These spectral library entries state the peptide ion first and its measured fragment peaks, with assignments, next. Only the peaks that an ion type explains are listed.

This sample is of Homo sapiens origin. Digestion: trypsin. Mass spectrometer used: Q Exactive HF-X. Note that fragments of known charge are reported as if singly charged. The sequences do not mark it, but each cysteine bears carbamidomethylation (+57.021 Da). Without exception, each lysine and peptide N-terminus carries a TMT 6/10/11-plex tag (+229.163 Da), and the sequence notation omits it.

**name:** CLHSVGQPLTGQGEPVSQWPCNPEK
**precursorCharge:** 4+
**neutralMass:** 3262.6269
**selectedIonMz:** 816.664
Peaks
- (101.071;0.07) (imm Q)
- (102.055;0.02) (imm E)
- (110.071;0.04) (imm H)
- (133.043;0.03) (imm C(cam))
- (159.092;0.76) (imm W)
- (169.134;0.28) (PV-CO internal)
- (183.150;0.07) (PL-CO internal)
- (186.088;0.05) (GQ internal)
- (187.072;0.03) (GE internal)
- (187.108;0.03) (SV internal)
- (197.129;0.18) (PV internal)
- (211.145;0.04) (PL internal)
- (216.098;0.11) (SQ internal)
- (227.103;0.03) (EP internal)
- (230.096;0.12) (PC-CO internal)
- (230.171;0.27) (cleaved tag)
- (258.091;0.23) (PC internal)
- (266.151;0.12) (PVS-H2O internal)
- (275.081;0.07) (CN internal)
- (284.124;0.03) (GEP internal)
- (284.161;0.09) (PVS internal)
- (287.136;0.04) (TGQ internal)
- (294.182;0.05) (PLT-H2O internal)
- (312.192;0.06) (PLT internal)
- (344.157;0.02) (TGQG internal)
- (350.197;0.04) (y4-NH3(2+))
- (369.214;0.02) (PLTG internal)
- (372.134;0.17) (PCN internal)
- (376.276;0.32) (y1)
- (390.201;0.07) (b1)
- (412.220;0.12) (PVSQ internal)
- (475.291;0.02) (a2)
- (487.309;0.03) (y2-H2O)
- (497.274;0.06) (PLTGQ internal)
- (503.286;0.10) (b2)
- (505.319;0.09) (y2)
- (584.362;0.03) (y3-H2O)
- (598.300;0.03) (PVSQW internal)
- (602.372;0.86) (y3)
- (611.339;0.14) (b9(2+))
- (612.350;0.04) (a3)
- (640.345;0.22) (b3)
- (709.366;0.08) (b4-H2O)
- (716.416;0.23) (y4)
- (727.378;0.27) (b4)
- (798.451;0.05) (a5)
- (808.436;0.09) (b5-H2O)
- (826.446;0.16) (b5)
- (859.419;0.02) (y5-NH3)
- (876.447;0.11) (y5)
- (883.467;0.19) (b6)
- (956.473;0.04) (y6-NH3)
- (973.499;0.74) (y6)
- (983.531;0.16) (a7)
- (1011.526;1.00) (b7)
- (1108.580;0.13) (b8)
- (1159.580;0.08) (y7)
- (1193.668;0.10) (a9)
- (1221.663;0.07) (b9)
- (1304.701;0.14) (b10-H2O)
- (1322.711;0.11) (b10)
- (1361.722;0.05) (b11-H2O)
- (1379.734;0.06) (b11)
- (1479.801;0.02) (a12)
- (1507.793;0.11) (b12)
- (1546.795;0.03) (b13-H2O)
- (1564.814;0.17) (b13)
- (1665.861;0.06) (a14)
- (1675.844;0.04) (b14-H2O)
- (1693.857;0.34) (b14)
- (1790.910;0.02) (b15)
Reliability: very high